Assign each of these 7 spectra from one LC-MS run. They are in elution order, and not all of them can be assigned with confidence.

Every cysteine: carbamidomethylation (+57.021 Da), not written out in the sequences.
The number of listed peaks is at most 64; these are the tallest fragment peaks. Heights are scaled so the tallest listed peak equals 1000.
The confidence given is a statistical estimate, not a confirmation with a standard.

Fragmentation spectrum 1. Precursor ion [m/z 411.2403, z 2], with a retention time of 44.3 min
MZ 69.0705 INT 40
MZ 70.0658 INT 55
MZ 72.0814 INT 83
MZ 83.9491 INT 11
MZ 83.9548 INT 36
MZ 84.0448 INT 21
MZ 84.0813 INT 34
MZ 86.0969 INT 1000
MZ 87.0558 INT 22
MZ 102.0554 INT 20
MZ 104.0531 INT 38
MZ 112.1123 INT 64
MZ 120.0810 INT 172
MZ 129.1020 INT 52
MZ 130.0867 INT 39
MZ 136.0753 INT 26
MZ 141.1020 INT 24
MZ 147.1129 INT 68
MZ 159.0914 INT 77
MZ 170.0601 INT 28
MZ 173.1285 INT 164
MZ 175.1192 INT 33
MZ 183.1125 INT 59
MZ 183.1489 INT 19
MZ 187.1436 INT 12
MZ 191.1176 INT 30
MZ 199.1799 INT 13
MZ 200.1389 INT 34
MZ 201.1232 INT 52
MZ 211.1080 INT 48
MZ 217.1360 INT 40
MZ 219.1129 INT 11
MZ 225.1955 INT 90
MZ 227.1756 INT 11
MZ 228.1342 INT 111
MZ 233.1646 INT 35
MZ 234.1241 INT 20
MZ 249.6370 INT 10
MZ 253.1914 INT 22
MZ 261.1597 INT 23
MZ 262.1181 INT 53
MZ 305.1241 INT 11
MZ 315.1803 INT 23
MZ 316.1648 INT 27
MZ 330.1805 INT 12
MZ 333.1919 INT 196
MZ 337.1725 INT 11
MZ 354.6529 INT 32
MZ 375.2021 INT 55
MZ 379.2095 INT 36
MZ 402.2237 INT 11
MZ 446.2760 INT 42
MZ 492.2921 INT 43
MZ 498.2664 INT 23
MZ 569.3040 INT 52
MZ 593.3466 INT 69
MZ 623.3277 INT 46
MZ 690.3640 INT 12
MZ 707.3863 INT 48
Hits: {"INFKGNK as its M+1 isotope": "95%"}
Share of listed intensity explained: 59%
Labelled peaks:
| m/z | ion |
|---|---|
| 84.0813 | immonium K-17 |
| 86.0969 | immonium L/I |
| 87.0558 | immonium N |
| 120.0810 | immonium F |
| 129.1020 | y(1)-18 |
| 130.0867 | y(1)-17 |
| 147.1129 | y(1) |
| 200.1389 | a(2) |
| 211.1080 | b(2)-17 |
| 228.1342 | b(2) |
| 234.1241 | int NF-28 |
| 261.1597 | y(2) |
| 262.1181 | int NF |
| 333.1919 | int FKG |
| 375.2021 | b(3) |
| 402.2237 | p-17^2+ |
| 446.2760 | y(4) |
| 593.3466 | y(5) |
| 690.3640 | y(6)-17 |
| 707.3863 | y(6) |

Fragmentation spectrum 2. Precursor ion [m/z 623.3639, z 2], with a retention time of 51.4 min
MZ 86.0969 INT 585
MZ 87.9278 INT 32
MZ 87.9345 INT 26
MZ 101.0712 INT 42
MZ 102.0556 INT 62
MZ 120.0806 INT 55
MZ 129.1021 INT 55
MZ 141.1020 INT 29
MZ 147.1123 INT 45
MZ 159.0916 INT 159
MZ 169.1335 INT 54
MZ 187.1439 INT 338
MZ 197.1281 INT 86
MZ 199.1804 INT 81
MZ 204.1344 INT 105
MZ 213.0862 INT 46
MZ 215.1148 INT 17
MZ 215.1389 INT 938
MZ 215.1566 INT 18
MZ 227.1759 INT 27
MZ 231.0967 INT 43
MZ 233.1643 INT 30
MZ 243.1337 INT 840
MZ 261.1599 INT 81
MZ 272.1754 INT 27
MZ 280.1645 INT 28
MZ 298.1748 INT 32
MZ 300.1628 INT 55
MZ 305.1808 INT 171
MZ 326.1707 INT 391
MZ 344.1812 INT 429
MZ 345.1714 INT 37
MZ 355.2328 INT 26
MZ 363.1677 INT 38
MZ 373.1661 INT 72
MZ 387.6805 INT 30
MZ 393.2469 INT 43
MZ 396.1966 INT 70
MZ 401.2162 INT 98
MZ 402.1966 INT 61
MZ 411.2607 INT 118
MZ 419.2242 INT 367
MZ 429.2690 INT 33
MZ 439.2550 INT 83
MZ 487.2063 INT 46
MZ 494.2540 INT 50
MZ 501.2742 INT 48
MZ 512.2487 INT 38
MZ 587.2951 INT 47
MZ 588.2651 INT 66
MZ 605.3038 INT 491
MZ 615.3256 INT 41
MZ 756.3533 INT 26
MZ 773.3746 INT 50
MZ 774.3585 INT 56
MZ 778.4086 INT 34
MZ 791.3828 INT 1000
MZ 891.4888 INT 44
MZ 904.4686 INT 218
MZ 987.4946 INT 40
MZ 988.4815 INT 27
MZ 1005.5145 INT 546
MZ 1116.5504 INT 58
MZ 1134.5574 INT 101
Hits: unknown

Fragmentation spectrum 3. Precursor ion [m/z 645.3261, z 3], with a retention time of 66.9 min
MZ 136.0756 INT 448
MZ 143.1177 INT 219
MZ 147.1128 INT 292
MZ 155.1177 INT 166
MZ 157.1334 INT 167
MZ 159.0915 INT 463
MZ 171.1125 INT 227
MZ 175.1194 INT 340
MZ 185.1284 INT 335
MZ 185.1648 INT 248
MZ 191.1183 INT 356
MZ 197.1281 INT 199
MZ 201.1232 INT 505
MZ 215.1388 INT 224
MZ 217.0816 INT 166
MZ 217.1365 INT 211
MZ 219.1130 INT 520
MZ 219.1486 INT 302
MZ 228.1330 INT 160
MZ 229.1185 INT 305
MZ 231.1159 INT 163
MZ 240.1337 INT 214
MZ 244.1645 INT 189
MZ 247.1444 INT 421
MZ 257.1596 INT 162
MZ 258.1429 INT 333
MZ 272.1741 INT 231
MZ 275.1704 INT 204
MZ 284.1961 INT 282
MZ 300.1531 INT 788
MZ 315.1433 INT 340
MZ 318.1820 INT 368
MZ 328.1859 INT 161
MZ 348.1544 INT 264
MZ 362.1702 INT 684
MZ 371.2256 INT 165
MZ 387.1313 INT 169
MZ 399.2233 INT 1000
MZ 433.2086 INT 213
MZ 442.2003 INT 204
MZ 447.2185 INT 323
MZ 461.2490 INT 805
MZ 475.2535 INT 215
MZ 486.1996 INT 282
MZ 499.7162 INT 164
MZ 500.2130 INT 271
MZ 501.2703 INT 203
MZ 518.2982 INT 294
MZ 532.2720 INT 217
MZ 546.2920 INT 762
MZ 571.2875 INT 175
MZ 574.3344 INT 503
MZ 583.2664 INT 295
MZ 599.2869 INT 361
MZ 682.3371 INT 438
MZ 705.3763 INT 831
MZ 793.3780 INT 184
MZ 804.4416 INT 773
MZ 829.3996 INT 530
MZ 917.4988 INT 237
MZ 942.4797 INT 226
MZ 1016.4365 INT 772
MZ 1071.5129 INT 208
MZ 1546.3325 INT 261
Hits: {"LPCEVSNTDIVMIWQK as its M+1 isotope": "99%"}
Share of listed intensity explained: 30%
Labelled peaks:
| m/z | ion |
|---|---|
| 147.1128 | y(1) |
| 159.0915 | immonium W |
| 257.1596 | y(2)-18 |
| 258.1429 | y(2)-17 |
| 275.1704 | y(2) |
| 328.1859 | int DIV |
| 387.1313 | int PCE |
| 461.2490 | y(3) |
| 486.1996 | int PCEV |
| 500.2130 | b(4) |
| 571.2875 | a(5) |
| 574.3344 | y(4) |
| 599.2869 | b(5) |
| 705.3763 | y(5) |
| 804.4416 | y(6) |
| 1016.4365 | b(9) |

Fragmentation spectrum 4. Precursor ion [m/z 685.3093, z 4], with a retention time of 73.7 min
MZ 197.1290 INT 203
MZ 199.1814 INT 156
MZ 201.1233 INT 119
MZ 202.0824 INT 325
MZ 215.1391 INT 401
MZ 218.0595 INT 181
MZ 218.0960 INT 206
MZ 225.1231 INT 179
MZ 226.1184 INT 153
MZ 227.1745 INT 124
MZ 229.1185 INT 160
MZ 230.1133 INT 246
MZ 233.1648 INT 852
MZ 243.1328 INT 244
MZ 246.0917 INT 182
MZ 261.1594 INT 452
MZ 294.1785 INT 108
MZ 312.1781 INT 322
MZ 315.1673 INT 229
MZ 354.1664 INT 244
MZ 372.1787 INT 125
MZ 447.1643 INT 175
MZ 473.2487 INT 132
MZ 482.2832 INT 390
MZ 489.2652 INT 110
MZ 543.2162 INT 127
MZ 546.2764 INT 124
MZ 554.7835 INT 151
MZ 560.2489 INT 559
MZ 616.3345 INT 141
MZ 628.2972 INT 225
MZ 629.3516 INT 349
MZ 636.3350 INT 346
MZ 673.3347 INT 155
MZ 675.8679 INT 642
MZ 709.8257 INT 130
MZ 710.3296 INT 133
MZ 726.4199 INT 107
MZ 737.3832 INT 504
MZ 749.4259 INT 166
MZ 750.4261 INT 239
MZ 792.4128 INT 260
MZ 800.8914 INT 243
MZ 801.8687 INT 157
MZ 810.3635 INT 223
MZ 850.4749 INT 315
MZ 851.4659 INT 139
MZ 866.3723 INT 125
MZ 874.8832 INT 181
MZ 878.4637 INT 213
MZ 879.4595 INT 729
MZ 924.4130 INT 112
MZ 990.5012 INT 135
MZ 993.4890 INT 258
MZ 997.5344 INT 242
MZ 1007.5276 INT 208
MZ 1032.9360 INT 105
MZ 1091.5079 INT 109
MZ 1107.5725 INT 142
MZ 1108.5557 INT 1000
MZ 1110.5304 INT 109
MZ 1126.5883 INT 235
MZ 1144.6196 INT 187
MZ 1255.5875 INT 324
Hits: {"NMSNLIGCVESNYFDNSYFGIHR as its M+1 isotope": "99%"}
Share of listed intensity explained: 30%
Labelled peaks:
| m/z | ion |
|---|---|
| 218.0960 | a(2) |
| 246.0917 | b(2) |
| 312.1781 | y(2) |
| 315.1673 | int SNL |
| 447.1643 | b(4) |
| 482.2832 | y(4) |
| 543.2162 | b(5)-17 |
| 560.2489 | b(5) |
| 628.2972 | y(10)^2+ |
| 629.3516 | y(5) |
| 673.3347 | b(6) |
| 709.8257 | y(11)^2+ |
| 710.3296 | y(11)^2+ iso1 |
| 792.4128 | y(6) |
| 810.3635 | y(13)^2+ |
| 866.3723 | y(14)-17^2+ |
| 874.8832 | y(14)^2+ |
| 924.4130 | y(15)^2+ |
| 993.4890 | y(8) |
| 1032.9360 | y(17)^2+ |
| 1255.5875 | y(10) |

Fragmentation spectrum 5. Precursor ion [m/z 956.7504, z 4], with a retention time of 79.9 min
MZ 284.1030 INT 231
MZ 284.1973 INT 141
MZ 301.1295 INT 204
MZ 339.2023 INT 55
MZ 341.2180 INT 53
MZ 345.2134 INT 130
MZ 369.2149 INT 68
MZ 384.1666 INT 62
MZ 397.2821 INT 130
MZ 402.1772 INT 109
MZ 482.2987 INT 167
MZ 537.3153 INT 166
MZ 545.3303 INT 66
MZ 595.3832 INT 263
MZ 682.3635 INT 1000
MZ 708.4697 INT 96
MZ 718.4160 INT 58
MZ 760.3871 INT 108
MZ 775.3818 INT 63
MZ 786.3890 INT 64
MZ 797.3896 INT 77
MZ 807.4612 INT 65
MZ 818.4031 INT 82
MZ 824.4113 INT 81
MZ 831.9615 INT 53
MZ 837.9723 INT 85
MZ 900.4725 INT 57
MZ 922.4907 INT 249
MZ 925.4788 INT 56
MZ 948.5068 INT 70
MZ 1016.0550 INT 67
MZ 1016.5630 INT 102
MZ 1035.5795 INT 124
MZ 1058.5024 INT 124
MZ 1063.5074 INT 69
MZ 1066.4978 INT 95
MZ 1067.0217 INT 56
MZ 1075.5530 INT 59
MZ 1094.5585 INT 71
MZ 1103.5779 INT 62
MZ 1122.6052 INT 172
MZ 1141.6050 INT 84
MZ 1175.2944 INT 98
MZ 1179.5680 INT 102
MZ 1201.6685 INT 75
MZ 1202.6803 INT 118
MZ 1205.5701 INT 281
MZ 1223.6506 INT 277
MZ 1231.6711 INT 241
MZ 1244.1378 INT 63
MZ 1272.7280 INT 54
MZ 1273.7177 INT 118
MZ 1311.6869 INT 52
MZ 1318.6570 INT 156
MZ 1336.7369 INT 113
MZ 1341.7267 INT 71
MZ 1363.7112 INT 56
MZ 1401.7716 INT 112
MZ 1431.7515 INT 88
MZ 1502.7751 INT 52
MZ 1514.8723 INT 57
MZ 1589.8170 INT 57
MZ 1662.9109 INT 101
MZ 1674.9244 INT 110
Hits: {"WNTLSSTLGQLHSWTVHEAPQLLTSIDVYSITPK as its M+1 isotope": "90%"}
Share of listed intensity explained: 29%
Labelled peaks:
| m/z | ion |
|---|---|
| 284.1030 | b(2)-17 |
| 301.1295 | b(2) |
| 339.2023 | int PQL |
| 345.2134 | y(3) |
| 384.1666 | b(3)-18 |
| 402.1772 | b(3) |
| 545.3303 | y(5) |
| 797.3896 | b(14)-18^2+ |
| 807.4612 | y(7) |
| 837.9723 | y(15)^2+ |
| 922.4907 | y(8) |
| 1035.5795 | y(9) |
| 1103.5779 | y(30)^3+ |
| 1122.6052 | y(10) |
| 1223.6506 | y(11) |
| 1311.6869 | y(23)^2+ |
| 1336.7369 | y(12) |
| 1674.9244 | y(15) |

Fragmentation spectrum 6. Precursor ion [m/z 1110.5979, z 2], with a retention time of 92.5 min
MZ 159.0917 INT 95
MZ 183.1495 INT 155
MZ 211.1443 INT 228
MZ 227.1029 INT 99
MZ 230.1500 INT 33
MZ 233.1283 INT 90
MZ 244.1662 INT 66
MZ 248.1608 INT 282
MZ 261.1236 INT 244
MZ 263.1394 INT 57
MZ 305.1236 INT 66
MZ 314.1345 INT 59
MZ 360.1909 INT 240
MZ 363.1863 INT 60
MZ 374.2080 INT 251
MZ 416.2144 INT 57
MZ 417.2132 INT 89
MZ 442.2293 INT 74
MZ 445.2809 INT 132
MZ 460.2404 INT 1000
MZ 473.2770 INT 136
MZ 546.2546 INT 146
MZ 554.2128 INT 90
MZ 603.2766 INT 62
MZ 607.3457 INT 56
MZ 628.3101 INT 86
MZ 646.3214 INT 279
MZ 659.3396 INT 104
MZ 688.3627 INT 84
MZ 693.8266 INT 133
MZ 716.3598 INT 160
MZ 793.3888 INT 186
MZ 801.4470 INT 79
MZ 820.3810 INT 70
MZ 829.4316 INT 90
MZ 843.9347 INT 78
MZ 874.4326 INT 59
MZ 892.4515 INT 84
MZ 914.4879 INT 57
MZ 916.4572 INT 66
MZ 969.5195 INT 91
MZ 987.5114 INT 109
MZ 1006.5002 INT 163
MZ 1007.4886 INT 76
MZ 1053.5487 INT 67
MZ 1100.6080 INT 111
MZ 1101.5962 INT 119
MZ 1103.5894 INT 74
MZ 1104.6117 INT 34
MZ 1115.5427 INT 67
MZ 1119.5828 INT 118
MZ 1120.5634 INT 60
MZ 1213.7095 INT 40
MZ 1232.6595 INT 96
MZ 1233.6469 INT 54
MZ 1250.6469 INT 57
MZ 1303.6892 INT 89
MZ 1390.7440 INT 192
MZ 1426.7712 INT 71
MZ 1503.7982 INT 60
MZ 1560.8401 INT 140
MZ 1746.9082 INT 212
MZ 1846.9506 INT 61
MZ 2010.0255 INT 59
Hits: {"IPYVGEGLSALINVFWPDTK as its M+1 isotope": "99%"}
Share of listed intensity explained: 76%
Labelled peaks:
| m/z | ion |
|---|---|
| 159.0917 | immonium W |
| 183.1495 | a(2) |
| 211.1443 | b(2) |
| 230.1500 | y(2)-18 |
| 233.1283 | int PY-28 |
| 248.1608 | y(2) |
| 261.1236 | int PY |
| 263.1394 | int YV |
| 314.1345 | int PDT |
| 360.1909 | int PYV |
| 363.1863 | y(3) |
| 374.2080 | b(3) |
| 417.2132 | int PYVG |
| 442.2293 | y(4)-18 |
| 445.2809 | a(4) |
| 460.2404 | y(4) |
| 473.2770 | b(4) |
| 546.2546 | int PYVGE |
| 603.2766 | int PYVGEG |
| 628.3101 | y(5)-18 |
| 646.3214 | y(5) |
| 659.3396 | b(6) |
| 688.3627 | a(7) |
| 716.3598 | b(7) |
| 793.3888 | y(6) |
| 874.4326 | y(7)-18 |
| 892.4515 | y(7) |
| 914.4879 | y(17)-18^2+ |
| 987.5114 | b(10) |
| 1006.5002 | y(8) |
| 1053.5487 | y(19)^2+ |
| 1100.6080 | b(11) |
| 1119.5828 | y(9) |
| 1232.6595 | y(10) |
| 1303.6892 | y(11) |
| 1390.7440 | y(12) |
| 1503.7982 | y(13) |
| 1560.8401 | y(14) |
| 1746.9082 | y(16) |

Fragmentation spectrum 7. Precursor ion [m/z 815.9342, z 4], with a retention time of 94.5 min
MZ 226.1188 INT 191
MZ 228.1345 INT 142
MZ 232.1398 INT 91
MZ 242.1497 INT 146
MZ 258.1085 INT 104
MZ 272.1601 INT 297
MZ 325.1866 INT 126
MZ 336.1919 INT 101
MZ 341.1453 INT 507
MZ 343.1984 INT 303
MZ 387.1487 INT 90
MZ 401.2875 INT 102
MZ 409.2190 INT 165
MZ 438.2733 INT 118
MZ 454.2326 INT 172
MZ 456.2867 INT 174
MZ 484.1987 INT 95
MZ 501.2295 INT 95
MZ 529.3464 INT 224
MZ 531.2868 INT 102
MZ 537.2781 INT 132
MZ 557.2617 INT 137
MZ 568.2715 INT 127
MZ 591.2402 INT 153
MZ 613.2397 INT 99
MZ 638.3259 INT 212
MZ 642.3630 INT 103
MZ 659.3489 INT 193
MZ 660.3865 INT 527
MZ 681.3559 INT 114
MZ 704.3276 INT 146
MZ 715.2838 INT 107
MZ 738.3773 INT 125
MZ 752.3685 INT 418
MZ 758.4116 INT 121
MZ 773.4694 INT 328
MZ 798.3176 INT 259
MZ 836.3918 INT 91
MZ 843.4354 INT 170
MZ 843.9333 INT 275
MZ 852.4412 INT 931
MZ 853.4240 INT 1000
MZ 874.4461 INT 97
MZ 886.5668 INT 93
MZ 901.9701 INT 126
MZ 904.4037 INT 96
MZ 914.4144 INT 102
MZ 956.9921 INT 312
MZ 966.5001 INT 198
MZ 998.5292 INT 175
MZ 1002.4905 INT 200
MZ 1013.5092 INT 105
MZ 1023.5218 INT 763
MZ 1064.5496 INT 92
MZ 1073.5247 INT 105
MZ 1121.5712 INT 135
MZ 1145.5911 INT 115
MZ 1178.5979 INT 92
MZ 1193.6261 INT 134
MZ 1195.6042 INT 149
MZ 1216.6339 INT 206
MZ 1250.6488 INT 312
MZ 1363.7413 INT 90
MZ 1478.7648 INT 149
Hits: {"SLAALWDLGAFALQVPQDLGGLGLTNTQYAR as its M+1 isotope": "98%"}
Share of listed intensity explained: 65%
Labelled peaks:
| m/z | ion |
|---|---|
| 226.1188 | int PQ |
| 228.1345 | int QV |
| 242.1497 | int LQ |
| 272.1601 | b(3) |
| 325.1866 | b(4)-18 |
| 341.1453 | int PQD |
| 343.1984 | b(4) |
| 409.2190 | y(3) |
| 438.2733 | b(5)-18 |
| 454.2326 | int PQDL |
| 456.2867 | b(5) |
| 537.2781 | y(4) |
| 568.2715 | int PQDLGG |
| 638.3259 | y(5) |
| 642.3630 | b(6) |
| 752.3685 | y(6) |
| 836.3918 | y(7)-17 |
| 843.4354 | y(16)-18^2+ |
| 843.9333 | y(16)-17^2+ |
| 852.4412 | y(16)^2+ |
| 853.4240 | y(7) |
| 901.9701 | y(17)^2+ |
| 956.9921 | y(18)-18^2+ |
| 966.5001 | y(8) |
| 998.5292 | b(10) |
| 1023.5218 | y(9) |
| 1145.5911 | b(11) |
| 1193.6261 | y(11) |
| 1216.6339 | b(12) |
| 1250.6488 | y(12) |
| 1363.7413 | y(13) |
| 1478.7648 | y(14) |

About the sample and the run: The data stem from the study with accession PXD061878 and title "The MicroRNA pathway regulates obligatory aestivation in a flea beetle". This one is from Psylliodes chrysocephalus. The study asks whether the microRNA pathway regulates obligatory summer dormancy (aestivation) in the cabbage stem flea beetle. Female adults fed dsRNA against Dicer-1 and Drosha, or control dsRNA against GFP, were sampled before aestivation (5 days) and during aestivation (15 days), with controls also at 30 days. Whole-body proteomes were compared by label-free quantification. Sample conditions: material: whole body, adult females (pool of 4). Proteins were proteolysed with trypsin. MS/MS on Q Exactive, fragmentation by HCD.